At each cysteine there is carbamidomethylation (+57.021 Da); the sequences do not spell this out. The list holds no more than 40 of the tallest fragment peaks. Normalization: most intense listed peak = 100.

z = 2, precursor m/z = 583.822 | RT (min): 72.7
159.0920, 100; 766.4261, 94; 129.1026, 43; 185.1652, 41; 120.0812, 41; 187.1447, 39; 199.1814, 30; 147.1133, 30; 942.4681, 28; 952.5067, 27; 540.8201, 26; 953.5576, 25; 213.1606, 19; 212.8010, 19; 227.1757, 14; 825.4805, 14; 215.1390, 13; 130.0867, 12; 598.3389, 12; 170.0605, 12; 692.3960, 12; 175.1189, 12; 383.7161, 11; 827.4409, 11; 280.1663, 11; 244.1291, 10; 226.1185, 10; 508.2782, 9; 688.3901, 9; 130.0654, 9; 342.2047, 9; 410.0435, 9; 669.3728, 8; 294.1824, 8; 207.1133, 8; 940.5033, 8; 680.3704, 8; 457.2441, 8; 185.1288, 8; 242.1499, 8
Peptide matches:
#1 TLWPALYFR (confidence 99%)
Modifications: none
Chemical formula: C59H83N13O12
Intensity explained: 46%
Source protein: Dehydrogenase/reductase SDR family member 7B (dhrs7b, Q566S6)
Location: 287-295
Peaks accounted for: 175.12 is y1, 598.34 is y4, 669.37 is y5, 766.43 is y6, 383.72 is y6++, 952.51 is y7, 215.14 is b2, 827.44 is b7-H2O, 187.14 is a2, 185.13 is internal AL, 120.08 is immonium F, 159.09 is immonium W

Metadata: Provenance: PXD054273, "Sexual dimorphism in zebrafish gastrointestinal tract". Organism of origin: Danio rerio. Conditions of this sample: material: gastrointestinal tract. Protease for the digest: trypsin. Acquisition: HCD on Q Exactive HF.